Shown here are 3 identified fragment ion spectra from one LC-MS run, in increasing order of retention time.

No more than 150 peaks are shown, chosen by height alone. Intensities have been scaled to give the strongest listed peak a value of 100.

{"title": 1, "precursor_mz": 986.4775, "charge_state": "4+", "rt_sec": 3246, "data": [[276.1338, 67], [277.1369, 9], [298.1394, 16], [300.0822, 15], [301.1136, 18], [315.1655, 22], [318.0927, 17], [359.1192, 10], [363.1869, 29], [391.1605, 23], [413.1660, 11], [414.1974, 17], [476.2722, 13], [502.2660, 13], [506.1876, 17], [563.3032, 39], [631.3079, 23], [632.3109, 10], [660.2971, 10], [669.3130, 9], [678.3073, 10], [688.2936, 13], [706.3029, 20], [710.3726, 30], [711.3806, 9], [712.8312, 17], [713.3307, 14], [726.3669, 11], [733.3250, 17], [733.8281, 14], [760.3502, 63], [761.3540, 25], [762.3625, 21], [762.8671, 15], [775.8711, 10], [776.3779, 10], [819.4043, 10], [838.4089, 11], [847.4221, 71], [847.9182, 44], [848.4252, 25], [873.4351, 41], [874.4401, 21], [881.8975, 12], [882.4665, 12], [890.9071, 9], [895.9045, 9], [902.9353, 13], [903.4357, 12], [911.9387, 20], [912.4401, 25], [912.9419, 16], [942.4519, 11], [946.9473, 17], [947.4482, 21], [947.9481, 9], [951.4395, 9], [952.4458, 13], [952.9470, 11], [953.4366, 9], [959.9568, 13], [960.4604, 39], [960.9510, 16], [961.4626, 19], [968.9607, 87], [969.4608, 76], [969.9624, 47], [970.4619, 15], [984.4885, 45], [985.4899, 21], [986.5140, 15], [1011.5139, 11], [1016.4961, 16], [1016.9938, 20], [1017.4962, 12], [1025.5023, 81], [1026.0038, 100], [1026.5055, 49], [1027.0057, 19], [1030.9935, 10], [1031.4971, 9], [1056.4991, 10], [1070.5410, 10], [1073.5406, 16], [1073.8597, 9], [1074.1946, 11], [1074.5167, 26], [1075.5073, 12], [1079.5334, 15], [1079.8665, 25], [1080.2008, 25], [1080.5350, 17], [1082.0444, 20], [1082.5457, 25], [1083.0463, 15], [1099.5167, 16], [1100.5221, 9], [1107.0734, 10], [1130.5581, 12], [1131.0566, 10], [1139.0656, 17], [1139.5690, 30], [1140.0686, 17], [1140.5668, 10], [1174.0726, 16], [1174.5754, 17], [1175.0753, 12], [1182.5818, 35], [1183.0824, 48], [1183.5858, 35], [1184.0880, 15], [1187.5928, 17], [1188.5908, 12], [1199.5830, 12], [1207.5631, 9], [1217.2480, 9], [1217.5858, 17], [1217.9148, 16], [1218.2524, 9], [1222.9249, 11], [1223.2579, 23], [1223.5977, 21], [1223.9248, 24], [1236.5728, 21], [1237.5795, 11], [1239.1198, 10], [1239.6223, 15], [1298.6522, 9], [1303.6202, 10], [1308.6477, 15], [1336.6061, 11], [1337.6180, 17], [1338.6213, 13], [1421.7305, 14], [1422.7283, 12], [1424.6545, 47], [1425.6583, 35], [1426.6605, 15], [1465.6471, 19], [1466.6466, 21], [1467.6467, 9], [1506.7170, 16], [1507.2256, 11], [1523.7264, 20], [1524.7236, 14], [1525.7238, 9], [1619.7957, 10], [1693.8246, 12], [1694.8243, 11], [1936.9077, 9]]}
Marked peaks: 363.1869 is y3 | 476.2722 is y4 | 563.3032 is y5 | 710.3726 is y6 | 847.4221 is y7 | 984.4885 is y8 | 1099.5167 is y9 | 1236.5728 is y10 | 1337.6180 is y11 | 669.3130 is y11^2+ | 1424.6545 is y12 | 712.8312 is y12^2+ | 1523.7264 is y13 | 1693.8246 is y15 | 911.9387 is y16^2+ | 1936.9077 is y17 | 968.9607 is y17^2+ | 1025.5023 is y18^2+ | 1082.0444 is y19^2+ | 1139.0656 is y20^2+ | 1182.5818 is y21^2+ | 1239.1198 is y22^2+ | 912.4401 is y24^3+ | 1079.5334 is y28^3+ | 1222.9249 is y32^3+ | 276.1338 is b2 | 391.1605 is b3 | 506.1876 is b4 | 706.3029 is b6 | 1207.5631 is b10 | 1336.6061 is b11 | 1465.6471 is b12 | 733.3250 is b12^2+ | 946.9473 is b16^2+ | 838.4089 is y15-H2O^2+ | 902.9353 is y16-H2O^2+ | 959.9568 is y17-H2O^2+ | 1016.4961 is y18-H2O^2+ | 1073.5406 is y19-NH3^2+ | 1130.5581 is y20-NH3^2+ | 1174.0726 is y21-NH3^2+ | 688.2936 is b6-H2O | 660.2971 is b11-NH3^2+ | 881.8975 is b15-NH3^2+ | 678.3073 is a6 | 300.0822 is int. DDS-H2O | 301.1136 is int. NEG | 315.1655 is int. LSN | 318.0927 is int. DDS | 359.1192 is int. QDD | 414.1974 is int. LNEG | 502.2660 is int. PKFE | 631.3079 is int. PKFEE | 760.3502 is int. PKFEEE | 277.1369 is b2 isotope | 632.3109 is int. PKFEE isotope | 711.3806 is y6 isotope | 713.3307 is y12^2+ isotope | 733.8281 is b12^2+ isotope | 761.3540 is int. PKFEEE isotope | 762.3625 is int. PKFEEE 2nd isotope | 848.4252 is y7 isotope | 903.4357 is y16-H2O^2+ isotope | 947.4482 is b16^2+ isotope | 947.9481 is b16^2+ 2nd isotope | 960.4604 is y17-H2O^2+ isotope | 969.4608 is y17^2+ isotope | 969.9624 is y17^2+ 2nd isotope | 970.4619 is y17^2+ 3rd isotope | 985.4899 is y8 isotope | 1016.9938 is y18-H2O^2+ isotope | 1017.4962 is y18-H2O^2+ 2nd isotope | 1026.0038 is y18^2+ isotope | 1026.5055 is y18^2+ 2nd isotope | 1027.0057 is y18^2+ 3rd isotope | 1079.8665 is y28^3+ isotope | 1080.2008 is y28^3+ 2nd isotope | 1080.5350 is y28^3+ 3rd isotope | 1082.5457 is y19^2+ isotope | 1083.0463 is y19^2+ 2nd isotope | 1100.5221 is y9 isotope | 1131.0566 is y20-NH3^2+ isotope | 1139.5690 is y20^2+ isotope | 1140.0686 is y20^2+ 2nd isotope | 1140.5668 is y20^2+ 3rd isotope | 1174.5754 is y21-NH3^2+ isotope | 1175.0753 is y21-NH3^2+ 2nd isotope | 1183.0824 is y21^2+ isotope | 1183.5858 is y21^2+ 2nd isotope | 1184.0880 is y21^2+ 3rd isotope | 1223.2579 is y32^3+ isotope | 1223.5977 is y32^3+ 2nd isotope | 1223.9248 is y32^3+ 3rd isotope | 1237.5795 is y10 isotope | 1239.6223 is y22^2+ isotope | 1338.6213 is y11 isotope | 1425.6583 is y12 isotope | 1426.6605 is y12 2nd isotope | 1466.6466 is b12 isotope | 1467.6467 is b12 2nd isotope | 1524.7236 is y13 isotope | 1525.7238 is y13 2nd isotope | 1694.8243 is y15 isotope
Call: FQDDSLPKFEEELSNLLNEGLVSTHDHHFSLTDK via the M+1 peak
Probability: 99%
Formula: C174H261N45O60
Protein match: N(4)-bis(aminopropyl)spermidine synthase (bpsA, B5Y8E1)
Protein's organism: Coprothermobacter proteolyticus

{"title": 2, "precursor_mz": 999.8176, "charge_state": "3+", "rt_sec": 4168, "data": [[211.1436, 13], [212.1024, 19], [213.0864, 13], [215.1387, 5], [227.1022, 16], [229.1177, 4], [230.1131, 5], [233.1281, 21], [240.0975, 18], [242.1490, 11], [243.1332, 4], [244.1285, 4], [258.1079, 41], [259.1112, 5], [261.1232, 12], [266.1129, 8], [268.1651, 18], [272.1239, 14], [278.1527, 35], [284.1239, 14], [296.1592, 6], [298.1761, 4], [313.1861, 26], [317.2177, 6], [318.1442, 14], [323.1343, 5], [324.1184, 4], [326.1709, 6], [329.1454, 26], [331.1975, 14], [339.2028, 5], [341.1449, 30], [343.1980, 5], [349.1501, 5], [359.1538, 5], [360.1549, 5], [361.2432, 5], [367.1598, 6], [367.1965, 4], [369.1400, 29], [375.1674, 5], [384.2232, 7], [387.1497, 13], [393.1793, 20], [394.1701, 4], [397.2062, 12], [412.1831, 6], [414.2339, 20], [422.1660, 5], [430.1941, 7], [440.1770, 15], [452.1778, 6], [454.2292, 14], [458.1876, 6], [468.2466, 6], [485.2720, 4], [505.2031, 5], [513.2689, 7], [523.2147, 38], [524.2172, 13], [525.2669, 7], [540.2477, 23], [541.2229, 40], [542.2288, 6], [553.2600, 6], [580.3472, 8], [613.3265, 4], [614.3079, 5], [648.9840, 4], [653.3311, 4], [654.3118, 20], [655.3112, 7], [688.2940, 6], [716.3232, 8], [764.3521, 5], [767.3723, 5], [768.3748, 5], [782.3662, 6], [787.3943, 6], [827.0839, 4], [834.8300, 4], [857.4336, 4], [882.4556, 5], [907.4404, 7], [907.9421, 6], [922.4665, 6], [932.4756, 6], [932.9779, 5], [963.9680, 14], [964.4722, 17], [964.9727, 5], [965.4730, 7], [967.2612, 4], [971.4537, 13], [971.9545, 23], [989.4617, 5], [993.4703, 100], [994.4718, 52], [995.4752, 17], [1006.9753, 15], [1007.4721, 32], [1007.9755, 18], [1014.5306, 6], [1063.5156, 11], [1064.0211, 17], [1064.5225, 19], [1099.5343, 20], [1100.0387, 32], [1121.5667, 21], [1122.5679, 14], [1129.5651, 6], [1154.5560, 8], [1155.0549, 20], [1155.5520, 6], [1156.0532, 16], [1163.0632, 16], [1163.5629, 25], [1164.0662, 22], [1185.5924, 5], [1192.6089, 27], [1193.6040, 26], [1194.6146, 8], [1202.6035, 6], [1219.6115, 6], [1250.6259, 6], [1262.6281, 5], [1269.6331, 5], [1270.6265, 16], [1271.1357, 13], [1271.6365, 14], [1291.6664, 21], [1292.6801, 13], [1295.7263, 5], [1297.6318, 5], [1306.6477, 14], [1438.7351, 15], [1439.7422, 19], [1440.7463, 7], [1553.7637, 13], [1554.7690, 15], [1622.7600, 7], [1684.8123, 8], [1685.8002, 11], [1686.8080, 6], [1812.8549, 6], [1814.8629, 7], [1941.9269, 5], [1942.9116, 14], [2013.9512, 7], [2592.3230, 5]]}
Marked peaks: 278.1527 is y2 | 393.1793 is y3 | 540.2477 is y4 | 653.3311 is y5 | 767.3723 is y6 | 993.4703 is y8 | 1121.5667 is y9 | 1192.6089 is y10 | 1291.6664 is y11 | 1438.7351 is y12 | 1553.7637 is y13 | 1684.8123 is y14 | 1812.8549 is y16 | 971.4537 is y17^2+ | 1006.9753 is y18^2+ | 1063.5156 is y19^2+ | 1163.0632 is y21^2+ | 1219.6115 is y22^2+ | 258.1079 is b3 | 387.1497 is b4 | 458.1876 is b5 | 261.1232 is y2-NH3 | 375.1674 is y3-H2O | 1154.5560 is y21-NH3^2+ | 240.0975 is b3-H2O | 369.1400 is b4-H2O | 440.1770 is b5-H2O | 541.2229 is b6-H2O | 654.3118 is b7-H2O | 782.3662 is b8-H2O | 230.1131 is a3 | 359.1538 is a4 | 430.1941 is a5 | 215.1387 is int. TI | 227.1022 is int. PE | 242.1490 is int. IQ | 272.1239 is int. AEA | 313.1861 is int. IQA | 323.1343 is int. PEN-H2O | 329.1454 is int. GAEA | 341.1449 is int. PEN | 343.1980 is int. TIQ | 384.2232 is int. QALA | 414.2339 is int. ATIQ | 454.2292 is int. PENI | 716.3232 is int. PENIFD | 259.1112 is b3 isotope | 542.2288 is b6-H2O isotope | 655.3112 is b7-H2O isotope | 768.3748 is y6 isotope | 971.9545 is y17^2+ isotope | 994.4718 is y8 isotope | 995.4752 is y8 2nd isotope | 1007.4721 is y18^2+ isotope | 1007.9755 is y18^2+ 2nd isotope | 1064.0211 is y19^2+ isotope | 1064.5225 is y19^2+ 2nd isotope | 1122.5679 is y9 isotope | 1155.0549 is y21-NH3^2+ isotope | 1155.5520 is y21-NH3^2+ 2nd isotope | 1163.5629 is y21^2+ isotope | 1164.0662 is y21^2+ 2nd isotope | 1193.6040 is y10 isotope | 1194.6146 is y10 2nd isotope | 1292.6801 is y11 isotope | 1439.7422 is y12 isotope | 1440.7463 is y12 2nd isotope | 1554.7690 is y13 isotope
Call: EGAEATIQALAEGAMDFVAKPENIFDMK via the M+1 peak
Probability: 99%
Formula: C131H206N32O44S2
Protein match: Protein-glutamate methylesterase/protein-glutamine glutaminase (cheB, A3DCP8)
Protein's organism: Acetivibrio thermocellus

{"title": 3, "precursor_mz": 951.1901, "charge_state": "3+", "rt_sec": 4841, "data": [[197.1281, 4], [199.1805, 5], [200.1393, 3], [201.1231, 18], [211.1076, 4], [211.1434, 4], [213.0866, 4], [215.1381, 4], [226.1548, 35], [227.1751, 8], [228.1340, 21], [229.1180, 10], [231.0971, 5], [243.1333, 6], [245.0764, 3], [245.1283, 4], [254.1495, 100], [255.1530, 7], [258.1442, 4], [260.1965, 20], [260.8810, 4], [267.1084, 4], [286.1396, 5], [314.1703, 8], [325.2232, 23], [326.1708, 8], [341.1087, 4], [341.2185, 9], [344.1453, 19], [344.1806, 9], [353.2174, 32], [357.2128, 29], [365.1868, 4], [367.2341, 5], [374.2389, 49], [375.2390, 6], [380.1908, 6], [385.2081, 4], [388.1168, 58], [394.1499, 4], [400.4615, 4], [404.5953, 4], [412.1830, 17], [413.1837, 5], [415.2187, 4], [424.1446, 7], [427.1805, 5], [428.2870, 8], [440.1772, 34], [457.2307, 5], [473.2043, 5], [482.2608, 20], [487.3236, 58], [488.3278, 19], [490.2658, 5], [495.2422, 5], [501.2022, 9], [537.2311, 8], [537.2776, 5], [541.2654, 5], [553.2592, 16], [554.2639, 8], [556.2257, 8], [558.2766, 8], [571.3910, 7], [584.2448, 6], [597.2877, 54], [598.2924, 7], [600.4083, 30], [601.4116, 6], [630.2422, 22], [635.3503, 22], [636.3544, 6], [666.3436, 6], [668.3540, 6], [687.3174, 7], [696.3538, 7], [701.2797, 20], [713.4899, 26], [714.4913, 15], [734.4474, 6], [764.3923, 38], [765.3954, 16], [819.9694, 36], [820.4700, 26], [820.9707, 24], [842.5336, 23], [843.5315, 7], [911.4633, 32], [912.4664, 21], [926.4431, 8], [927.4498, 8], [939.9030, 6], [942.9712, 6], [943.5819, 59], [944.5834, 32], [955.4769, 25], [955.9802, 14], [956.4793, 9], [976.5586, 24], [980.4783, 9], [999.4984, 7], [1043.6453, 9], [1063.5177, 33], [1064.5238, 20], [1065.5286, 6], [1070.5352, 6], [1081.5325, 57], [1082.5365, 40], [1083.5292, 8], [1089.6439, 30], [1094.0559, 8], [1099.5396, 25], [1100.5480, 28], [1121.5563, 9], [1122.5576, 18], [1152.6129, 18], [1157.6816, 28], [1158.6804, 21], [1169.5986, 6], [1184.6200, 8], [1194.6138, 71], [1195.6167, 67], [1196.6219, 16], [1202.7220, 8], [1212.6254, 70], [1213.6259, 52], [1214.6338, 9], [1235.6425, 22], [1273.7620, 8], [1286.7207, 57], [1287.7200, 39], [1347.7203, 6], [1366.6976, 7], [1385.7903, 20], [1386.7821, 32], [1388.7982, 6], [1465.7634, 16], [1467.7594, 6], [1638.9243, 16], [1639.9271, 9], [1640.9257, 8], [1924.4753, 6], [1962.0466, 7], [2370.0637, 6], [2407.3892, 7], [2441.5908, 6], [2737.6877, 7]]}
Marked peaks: 260.1965 is y2 | 374.2389 is y3 | 487.3236 is y4 | 600.4083 is y5 | 713.4899 is y6 | 842.5336 is y7 | 943.5819 is y8 | 1157.6816 is y10 | 1286.7207 is y11 | 1385.7903 is y12 | 1638.9243 is y15 | 819.9694 is y15^2+ | 229.1180 is b2 | 286.1396 is b3 | 385.2081 is b4 | 635.3503 is b6 | 764.3923 is b7 | 911.4633 is b8 | 1099.5396 is b10 | 1212.6254 is b11 | 1366.6976 is b13 | 1465.7634 is b14 | 357.2128 is y3-NH3 | 211.1076 is b2-H2O | 980.4783 is b9-H2O | 1081.5325 is b10-H2O | 541.2654 is b10-H2O^2+ | 1194.6138 is b11-H2O | 201.1231 is a2 | 258.1442 is a3 | 197.1281 is int. TI-H2O | 199.1805 is int. II-CO | 200.1393 is int. LN-CO | 211.1434 is int. IP | 213.0866 is int. TE-H2O | 215.1381 is int. TI | 227.1751 is int. II | 228.1340 is int. LN | 231.0971 is int. TE | 243.1333 is int. EI | 245.0764 is int. ED | 254.1495 is int. PGV | 267.1084 is int. HE | 326.1708 is int. TEI-H2O | 341.2185 is int. ILN | 344.1453 is int. VED | 344.1806 is int. TEI | 353.2174 is int. PGVV | 367.2341 is int. IPGV | 380.1908 is int. LHE | 482.2608 is int. PGVVE | 597.2877 is int. PGVVED | 255.1530 is int. PGV isotope | 375.2390 is y3 isotope | 488.3278 is y4 isotope | 598.2924 is int. PGVVED isotope | 601.4116 is y5 isotope | 636.3544 is b6 isotope | 714.4913 is y6 isotope | 765.3954 is b7 isotope | 820.4700 is y15^2+ isotope | 820.9707 is y15^2+ 2nd isotope | 843.5315 is y7 isotope | 912.4664 is b8 isotope | 944.5834 is y8 isotope | 1082.5365 is b10-H2O isotope | 1100.5480 is b10 isotope | 1158.6804 is y10 isotope | 1195.6167 is b11-H2O isotope | 1196.6219 is b11-H2O 2nd isotope | 1213.6259 is b11 isotope | 1214.6338 is b11 2nd isotope | 1287.7200 is y11 isotope | 1386.7821 is y12 isotope | 1639.9271 is y15 isotope | 1640.9257 is y15 2nd isotope
Call: IDGVLHEFSTIPGVVEDVTEIILNIK via the M+1 peak
Probability: 99%
Formula: C130H212N30O41
Protein match: DNA-directed RNA polymerase subunit alpha (rpoA, L7VMW6)
Protein's organism: Thermoclostridium stercorarium

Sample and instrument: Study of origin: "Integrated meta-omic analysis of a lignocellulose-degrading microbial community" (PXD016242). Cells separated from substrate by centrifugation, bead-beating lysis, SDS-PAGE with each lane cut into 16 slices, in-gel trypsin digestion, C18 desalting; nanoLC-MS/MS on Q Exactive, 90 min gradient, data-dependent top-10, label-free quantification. Sample conditions: organism: SEM1b microbial consortium (Ruminiclostridium thermocellum, Coprothermobacter proteolyticus, Methanothermobacter thermautotrophicus and others); material: cells from culture; medium: spruce cellulose medium; time: 13 h. Digestion of the proteins employed trypsin. Tandem mass spectra were obtained on Q Exactive by means of HCD fragmentation.